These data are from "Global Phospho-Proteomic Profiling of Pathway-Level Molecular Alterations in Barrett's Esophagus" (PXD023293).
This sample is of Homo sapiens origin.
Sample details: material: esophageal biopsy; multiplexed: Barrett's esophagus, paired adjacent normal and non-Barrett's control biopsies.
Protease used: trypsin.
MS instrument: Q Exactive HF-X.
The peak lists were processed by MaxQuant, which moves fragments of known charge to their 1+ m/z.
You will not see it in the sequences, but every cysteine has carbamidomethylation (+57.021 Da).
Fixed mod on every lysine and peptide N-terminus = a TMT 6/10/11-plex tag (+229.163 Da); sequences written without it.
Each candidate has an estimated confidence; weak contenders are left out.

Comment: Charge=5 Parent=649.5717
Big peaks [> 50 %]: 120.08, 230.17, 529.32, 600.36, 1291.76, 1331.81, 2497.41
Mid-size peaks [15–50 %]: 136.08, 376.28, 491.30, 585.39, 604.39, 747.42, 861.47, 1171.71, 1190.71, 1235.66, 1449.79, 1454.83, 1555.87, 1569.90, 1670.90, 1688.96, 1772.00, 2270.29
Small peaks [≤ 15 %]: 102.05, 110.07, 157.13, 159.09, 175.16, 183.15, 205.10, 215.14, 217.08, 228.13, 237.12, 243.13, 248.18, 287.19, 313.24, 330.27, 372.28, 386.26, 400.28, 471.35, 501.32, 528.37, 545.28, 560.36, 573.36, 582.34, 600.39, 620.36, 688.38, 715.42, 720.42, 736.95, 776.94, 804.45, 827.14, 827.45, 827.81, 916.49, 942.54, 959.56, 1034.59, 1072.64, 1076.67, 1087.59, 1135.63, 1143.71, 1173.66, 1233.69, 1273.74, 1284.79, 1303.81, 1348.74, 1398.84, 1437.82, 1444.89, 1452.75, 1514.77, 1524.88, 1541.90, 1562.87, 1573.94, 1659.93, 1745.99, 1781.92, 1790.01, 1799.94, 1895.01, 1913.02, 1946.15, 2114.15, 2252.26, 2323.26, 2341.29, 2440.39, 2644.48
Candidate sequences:
1) GLEAFGGLKLEDTYTNKDLDK (prob. 0.99)
Chemical formula: C135[13C]16H243N29[15N]4O44; Calculated mass: 3242.8210 Da; Error: +0.3 ppm; Bonds covered: 19 of 20; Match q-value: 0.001; Measured neutral mass: 3242.822 Da
Labelled peaks:
- Imm-E, 102.05
- Imm-F, 120.08
- Imm-Y, 136.08
- int. FG, 205.10
- int. LE-CO, 215.14
- int. DT, 217.08
- int. GGL, 228.13
- cleaved tag, 230.17
- int. LE, 243.13
- b1+, 287.19
- a2+, 372.28
- y1+, 376.28
- b2+, 400.28
- int. LK, 471.35
- y2+, 491.30
- a3+, 501.32
- int. GLK, 528.37
- b3+, 529.32
- int. TNK, 573.36
- b4-H2O+, 582.34
- int. GGLK, 585.39
- b4+, 600.36
- int. KLE, 600.39
- y3+, 604.39
- int. TNKD, 688.38
- int. KLED, 715.42
- b5+, 747.42
- b6+, 804.45
- b7+, 861.47
- y5+, 1076.67
- y6+, 1190.71
- y7-H2O+, 1273.74
- y7+, 1291.76
- a9+, 1303.81
- b9+, 1331.81
- b10+, 1444.89
- y8+, 1454.83
- y9+, 1555.87
- b11+, 1573.94
- y10+, 1670.90
- b12+, 1688.96
- b13-H2O+, 1772.00
- y11-H2O+, 1781.92
- b13+, 1790.01
- y11+, 1799.94
- y12-H2O+, 1895.01
- y12+, 1913.02
- y13-H2O+, 2252.26
- y13+, 2270.29
- y15+, 2440.39
- y16+, 2497.41
- y17+, 2644.48